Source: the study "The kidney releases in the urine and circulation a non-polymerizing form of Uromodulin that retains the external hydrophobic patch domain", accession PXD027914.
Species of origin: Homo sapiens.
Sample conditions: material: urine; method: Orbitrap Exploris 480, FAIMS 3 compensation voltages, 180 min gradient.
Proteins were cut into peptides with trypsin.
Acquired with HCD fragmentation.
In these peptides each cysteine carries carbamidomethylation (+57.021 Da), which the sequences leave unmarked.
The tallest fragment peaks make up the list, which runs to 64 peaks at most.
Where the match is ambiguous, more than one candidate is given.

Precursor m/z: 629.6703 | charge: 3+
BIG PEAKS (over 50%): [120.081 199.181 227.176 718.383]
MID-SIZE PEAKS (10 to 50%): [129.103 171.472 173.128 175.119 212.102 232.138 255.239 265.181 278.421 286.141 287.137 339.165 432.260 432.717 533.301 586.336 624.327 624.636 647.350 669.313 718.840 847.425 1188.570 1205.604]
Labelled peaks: 175.119 y1+, 232.138 y2+, 432.260 y4+, 533.301 y5+, 647.350 y6+, 718.383 y7+, 847.425 y8+, 1205.604 y11+, 227.176 b2+, 1188.570 y11-NH3+, 199.181 a2+, 212.102 int(PN), 286.141 int(LGD), 287.137 int(ANT), 120.081 immonium F
Suggested sequence: LLLGDVAPNFEANTTVGR
Certainty: firm
Could also be: nothing close
PTMs: none
Molecular formula: C83H135N23O27
Precursor mass error: -0.4 ppm
Bonds covered: 9 of 17
Protein match: Peroxiredoxin-6 (PRDX6, P30041)
Neutral mass: 1885.989 Da
Termini: one end was not made by the enzyme